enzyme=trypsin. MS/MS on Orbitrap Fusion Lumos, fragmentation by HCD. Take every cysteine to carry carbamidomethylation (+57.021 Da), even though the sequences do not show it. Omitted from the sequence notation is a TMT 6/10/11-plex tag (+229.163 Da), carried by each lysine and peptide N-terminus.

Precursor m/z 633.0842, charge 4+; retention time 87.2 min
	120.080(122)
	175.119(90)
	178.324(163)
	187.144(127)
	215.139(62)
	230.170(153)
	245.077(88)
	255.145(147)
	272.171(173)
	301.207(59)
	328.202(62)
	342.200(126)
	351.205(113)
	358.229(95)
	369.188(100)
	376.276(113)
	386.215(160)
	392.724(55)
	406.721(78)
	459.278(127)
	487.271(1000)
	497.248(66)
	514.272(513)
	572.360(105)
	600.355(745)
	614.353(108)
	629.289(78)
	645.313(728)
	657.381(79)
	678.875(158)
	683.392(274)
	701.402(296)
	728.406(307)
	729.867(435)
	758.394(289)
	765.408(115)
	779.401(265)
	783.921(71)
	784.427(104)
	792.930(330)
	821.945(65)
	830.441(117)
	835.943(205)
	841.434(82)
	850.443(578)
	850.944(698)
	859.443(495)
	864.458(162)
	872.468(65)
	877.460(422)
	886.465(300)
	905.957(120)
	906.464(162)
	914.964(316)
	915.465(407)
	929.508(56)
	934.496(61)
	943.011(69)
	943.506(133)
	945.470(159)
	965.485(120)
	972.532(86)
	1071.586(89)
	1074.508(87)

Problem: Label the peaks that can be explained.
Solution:
175.119 → y1
272.171 → y2
386.215 → y3
514.272 → y4
645.313 → y5
758.394 → y6
859.443 → y7
972.532 → y8
614.353 → y10++
678.875 → y11++
728.406 → y12++
792.930 → y13++
850.443 → y14++
914.964 → y15++
965.485 → y16++
301.207 → b1
358.229 → b2
487.271 → b3
600.355 → b4
701.402 → b5
830.441 → b6
945.470 → b7
1074.508 → b8
729.867 → b11++
779.401 → b12++
835.943 → b13++
886.465 → b14++
943.011 → b15++
255.145 → y2-NH3
369.188 → y3-NH3
497.248 → y4-NH3
841.434 → y7-H2O
783.921 → y13-H2O++
905.957 → y15-H2O++
683.392 → b5-H2O
877.460 → b14-H2O++
934.496 → b15-NH3++
459.278 → a3
572.360 → a4
187.144 → LT-CO internal
215.139 → LT internal
245.077 → ED internal
230.170 → tag ion
784.427 → y13-H2O++ 13C
850.944 → y14++ 13C
906.464 → y15-H2O++ 13C
915.465 → y15++ 13C
943.506 → b15++ 13C

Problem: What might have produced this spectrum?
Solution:
  AGELTEDEVERVITIMQNPR - almost certain

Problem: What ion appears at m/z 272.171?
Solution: Ion y2 is the peak at m/z 272.171: the last 2 residues (PR), charge 1+.